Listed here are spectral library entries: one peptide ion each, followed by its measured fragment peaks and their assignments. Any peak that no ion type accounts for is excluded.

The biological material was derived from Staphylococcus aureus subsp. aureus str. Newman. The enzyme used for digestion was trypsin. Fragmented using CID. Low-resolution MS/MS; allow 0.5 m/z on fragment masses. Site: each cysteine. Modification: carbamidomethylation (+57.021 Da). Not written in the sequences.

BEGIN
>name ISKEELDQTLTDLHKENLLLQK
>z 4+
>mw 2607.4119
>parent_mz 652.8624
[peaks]
408.3 : 6% (b7^2+)
472.5 : 7% (b8^2+)
522.6 : 19% (y13^3+ or b9^2+)
556.2 : 12% (y14^3+)
587.2 : 18% (b5)
618.6 : 38% (y10^2+)
676.0 : 8% (y11^2+)
700.5 : 9% (b6)
726.7 : 100% (y12^2+)
779.1 : 11% (b20^3+)
783.2 : 74% (y13^2+)
815.6 : 16% (b7)
816.5 : 6% (b7 isotope)
833.8 : 78% (y14^2+)
897.9 : 12% (y15^2+)
943.5 : 7% (b8)
1044.7 : 6% (b9)
END
Probability correct: 0.99

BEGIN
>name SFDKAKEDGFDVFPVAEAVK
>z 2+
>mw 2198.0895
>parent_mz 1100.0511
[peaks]
517.4 : 9% (y5)
531.4 : 20% (b5-H2O)
549.3 : 24% (b5)
677.5 : 11% (b6)
713.4 : 70% (y7)
714.4 : 11% (y7 isotope)
788.5 : 13% (b7-H2O)
806.5 : 12% (b7)
860.5 : 51% (y8)
861.7 : 10% (y8 isotope)
903.5 : 9% (b8-H2O)
904.3 : 6% (b8-H2O isotope)
921.5 : 68% (b8)
922.5 : 11% (b8 isotope)
925.8 : 58% (y17^2+)
959.6 : 54% (y9)
977.7 : 12% (b18^2+)
983.0 : 18% (y18^2+)
1027.2 : 30% (b19^2+)
1074.7 : 34% (y10)
1125.7 : 16% (b10)
1126.6 : 7% (b10 isotope)
1221.7 : 12% (y11)
1240.7 : 47% (b11)
1241.7 : 11% (b11 isotope)
1278.7 : 92% (y12)
1279.9 : 29% (y12 isotope)
1321.7 : 8% (b12-H2O)
1339.8 : 48% (b12)
1340.8 : 16% (b12 isotope)
1393.9 : 55% (y13)
1394.9 : 14% (y13 isotope)
1468.8 : 13% (b13-H2O)
1486.7 : 100% (b13)
1487.8 : 29% (b13 isotope)
1504.9 : 15% (y14-H2O)
1522.9 : 45% (y14)
1523.9 : 16% (y14 isotope)
1651.0 : 38% (y15)
1652.0 : 13% (y15 isotope)
1682.9 : 24% (b15)
1722.0 : 20% (y16)
1723.0 : 9% (y16 isotope)
1754.0 : 11% (b16)
1882.9 : 15% (b17)
END
Probability correct: 0.99

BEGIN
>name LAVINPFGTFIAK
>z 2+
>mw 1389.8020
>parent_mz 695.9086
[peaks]
218.2 : 2% (y2)
284.1 : 11% (b3)
369.3 : 6% (a4)
397.3 : 9% (b4)
440.9 : 3% (y8^2+)
478.4 : 5% (y4)
483.4 : 2% (a5)
494.4 : 6% (b5-NH3)
497.9 : 4% (y9^2+)
511.4 : 12% (b5)
579.4 : 3% (y5)
603.9 : 14% (y11^2+)
636.5 : 7% (y6)
686.9 : 6% (prec-H2O^2+)
738.5 : 3% (b7-NH3)
755.6 : 3% (b7)
783.4 : 5% (y7)
812.5 : 2% (b8)
880.6 : 100% (y8)
881.6 : 2% (y8 isotope)
913.6 : 2% (b9)
994.6 : 67% (y9)
1060.6 : 2% (b10)
1107.7 : 31% (y10)
1156.7 : 2% (b11-NH3)
1173.8 : 4% (b11)
1206.8 : 7% (y11)
1244.7 : 2% (b12)
END
Probability correct: 0.99

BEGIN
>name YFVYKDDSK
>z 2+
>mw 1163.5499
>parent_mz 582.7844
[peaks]
216.2 : 5% (y2-H2O)
234.1 : 31% (y2)
283.1 : 40% (a2)
311.1 : 32% (b2)
349.3 : 7% (y3)
410.2 : 8% (b3)
427.7 : 15% (y7^2+)
464.2 : 7% (y4)
573.5 : 86% (prec-H2O^2+)
592.3 : 9% (y5)
737.4 : 5% (y6-H2O)
755.4 : 50% (y6)
756.5 : 7% (y6 isotope)
816.4 : 11% (b6)
836.5 : 6% (y7-H2O)
854.5 : 69% (y7)
855.6 : 6% (y7 isotope)
931.5 : 100% (b7)
932.5 : 15% (b7 isotope)
1018.6 : 5% (b8)
END
Probability correct: 0.99

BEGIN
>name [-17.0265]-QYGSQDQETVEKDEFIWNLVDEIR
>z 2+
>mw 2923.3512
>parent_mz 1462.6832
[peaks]
532.4 : 13% (y4)
631.5 : 14% (y5)
744.6 : 19% (y6)
858.6 : 40% (y7)
901.4 : 16% (b8-H2O)
919.6 : 28% (b8)
1002.5 : 22% (b9-H2O)
1003.8 : 22% (y16^2+)
1027.7 : 13% (y8-NH3)
1044.8 : 78% (y8)
1101.6 : 21% (b10-H2O)
1132.5 : 54% (y18^2+)
1157.8 : 58% (y9)
1158.8 : 26% (y9 isotope)
1190.0 : 17% (y19^2+)
1304.8 : 45% (y10)
1305.8 : 25% (y10 isotope)
1326.0 : 22% (y22^2+)
1415.8 : 15% (y11-H2O)
1434.0 : 58% (y11)
1435.0 : 17% (y11 isotope)
1491.7 : 26% (b13)
1492.9 : 15% (b13 isotope)
1548.9 : 57% (y12)
1549.9 : 31% (y12 isotope)
1620.9 : 16% (b14)
1677.0 : 67% (y13)
1678.0 : 41% (y13 isotope)
1768.0 : 10% (b15)
1788.0 : 20% (y14-H2O)
1789.0 : 29% (y14-NH3)
1805.9 : 100% (y14)
1807.1 : 62% (y14 isotope)
1905.2 : 27% (y15)
1906.2 : 13% (y15 isotope)
END
Probability correct: 0.99